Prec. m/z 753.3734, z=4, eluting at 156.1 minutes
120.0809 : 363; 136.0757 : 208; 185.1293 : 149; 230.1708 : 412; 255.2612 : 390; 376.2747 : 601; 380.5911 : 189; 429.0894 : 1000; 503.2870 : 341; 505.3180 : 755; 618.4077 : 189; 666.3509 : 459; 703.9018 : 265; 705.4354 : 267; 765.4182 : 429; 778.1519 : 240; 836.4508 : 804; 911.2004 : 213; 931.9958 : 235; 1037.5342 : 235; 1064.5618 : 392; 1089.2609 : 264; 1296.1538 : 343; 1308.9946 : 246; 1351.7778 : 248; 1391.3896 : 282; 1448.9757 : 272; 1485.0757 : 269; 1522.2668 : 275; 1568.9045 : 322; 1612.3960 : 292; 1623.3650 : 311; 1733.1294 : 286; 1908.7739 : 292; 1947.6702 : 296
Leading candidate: no reliable match
Observed mass: 3009.464 Da

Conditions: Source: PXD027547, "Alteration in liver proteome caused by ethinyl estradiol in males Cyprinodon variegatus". Biological source: Cyprinodon variegatus. Sample conditions: run type: fraction series; material: liver; sex: male; TMT mix: 5 ethinyl estradiol 100 ng/L pools and 5 solvent control (DMSO) pools; time: 7 days exposure. The protein sample was treated with trypsin for digestion. The peptides were measured on LTQ Orbitrap Elite.